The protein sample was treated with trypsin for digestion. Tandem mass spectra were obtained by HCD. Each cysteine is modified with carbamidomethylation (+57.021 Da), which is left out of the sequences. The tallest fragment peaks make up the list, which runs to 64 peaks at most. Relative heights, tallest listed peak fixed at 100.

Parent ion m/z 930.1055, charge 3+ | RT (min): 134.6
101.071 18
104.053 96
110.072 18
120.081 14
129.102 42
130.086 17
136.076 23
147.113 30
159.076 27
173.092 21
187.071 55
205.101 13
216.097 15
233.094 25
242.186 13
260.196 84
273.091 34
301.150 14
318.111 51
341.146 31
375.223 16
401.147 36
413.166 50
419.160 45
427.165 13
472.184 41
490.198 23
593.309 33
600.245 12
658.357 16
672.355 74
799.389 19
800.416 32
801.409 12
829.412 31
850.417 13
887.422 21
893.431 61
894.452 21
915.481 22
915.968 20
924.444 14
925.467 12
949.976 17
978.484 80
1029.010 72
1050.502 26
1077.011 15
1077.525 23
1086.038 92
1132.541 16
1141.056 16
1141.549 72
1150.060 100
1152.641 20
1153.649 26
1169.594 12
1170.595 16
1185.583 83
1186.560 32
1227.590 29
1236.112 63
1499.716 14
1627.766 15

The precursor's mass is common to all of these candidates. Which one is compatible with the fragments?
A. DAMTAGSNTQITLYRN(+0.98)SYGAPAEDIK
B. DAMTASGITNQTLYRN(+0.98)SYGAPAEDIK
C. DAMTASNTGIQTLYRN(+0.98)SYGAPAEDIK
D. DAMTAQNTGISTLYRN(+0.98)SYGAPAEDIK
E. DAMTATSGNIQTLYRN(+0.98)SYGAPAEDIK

DAMTAQNTGISTLYRN(+0.98)SYGAPAEDIK, listed as D. Matched b and y ions by option: 14 for A, 14 for B, 14 for C, 19 for D and 14 for E.

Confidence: fairly confident
Explained peaks: 101.07 = Imm-Q; 104.05 = Imm-M; 129.10 = y1-H2O; 130.09 = y1-NH3; 136.08 = Imm-Y; 147.11 = y1; 159.08 = a2; 173.09 = internal-TA; 187.07 = b2; 205.10 = internal-MT-CO; 216.10 = internal-NT; 233.09 = internal-MT; 242.19 = y2-H2O; 260.20 = y2; 301.15 = internal-TAQ; 318.11 = b3; 375.22 = y3; 401.15 = b4-H2O; 413.17 = internal-PAED; 419.16 = b4; 472.18 = b5-H2O; 490.20 = b5; 600.25 = b6-H2O; 672.36 = y6; 799.39 = y14^2+; 800.42 = y8; 893.43 = y16^2+; 949.98 = y17^2+; 978.48 = y18^2+; 1029.01 = y19^2+; 1050.50 = y10; 1077.53 = y20-NH3^2+; 1086.04 = y20^2+; 1141.06 = y21-H2O^2+; 1141.55 = y21-NH3^2+; 1150.06 = y21^2+; 1185.58 = y22^2+; 1227.59 = y23-NH3^2+; 1236.11 = y23^2+